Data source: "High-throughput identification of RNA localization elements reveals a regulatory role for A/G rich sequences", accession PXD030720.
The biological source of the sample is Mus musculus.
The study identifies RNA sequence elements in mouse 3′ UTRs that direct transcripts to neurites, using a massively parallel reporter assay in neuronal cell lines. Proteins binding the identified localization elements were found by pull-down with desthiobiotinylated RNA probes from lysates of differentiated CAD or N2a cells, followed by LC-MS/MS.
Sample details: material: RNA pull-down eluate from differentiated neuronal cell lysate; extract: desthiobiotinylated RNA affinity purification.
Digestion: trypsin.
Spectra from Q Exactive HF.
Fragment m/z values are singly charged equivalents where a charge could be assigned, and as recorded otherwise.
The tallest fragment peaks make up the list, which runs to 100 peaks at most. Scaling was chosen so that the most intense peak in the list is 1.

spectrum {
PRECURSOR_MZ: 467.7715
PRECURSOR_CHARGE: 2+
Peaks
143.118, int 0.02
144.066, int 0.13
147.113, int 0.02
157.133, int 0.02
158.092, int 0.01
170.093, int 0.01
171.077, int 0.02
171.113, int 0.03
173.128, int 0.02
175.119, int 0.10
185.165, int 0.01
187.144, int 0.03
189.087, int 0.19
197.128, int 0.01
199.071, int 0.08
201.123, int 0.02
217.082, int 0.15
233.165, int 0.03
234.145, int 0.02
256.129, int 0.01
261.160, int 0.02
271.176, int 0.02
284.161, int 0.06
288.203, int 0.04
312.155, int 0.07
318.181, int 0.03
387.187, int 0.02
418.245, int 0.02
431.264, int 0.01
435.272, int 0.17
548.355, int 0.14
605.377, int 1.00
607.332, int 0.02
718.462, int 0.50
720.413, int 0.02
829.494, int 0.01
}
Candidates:
* DTLGLFLR | near certain, 99%
Monoisotopic mass: 933.5284 Da; Explained intensity: 86%; Cleavages seen: 6 of 7; Taxon: Mus musculus; Measured neutral mass: 933.528 Da
Annotated peaks: y1+ 175.12, y2+ 288.20, y3+ 435.27, y4+ 548.36, y5+ 605.38, y6+ 718.46, b2+ 217.08, b4+ 387.19, y1-NH3+ 158.09, y2-NH3+ 271.18, y3-NH3+ 418.25, b2-H2O+ 199.07, b3-H2O+ 312.16, a2+ 189.09, internal-LG-CO 143.12, internal-LG 171.11, internal-LF-CO 233.17, internal-LF 261.16, internal-GLF 318.18, internal-LGLF 431.26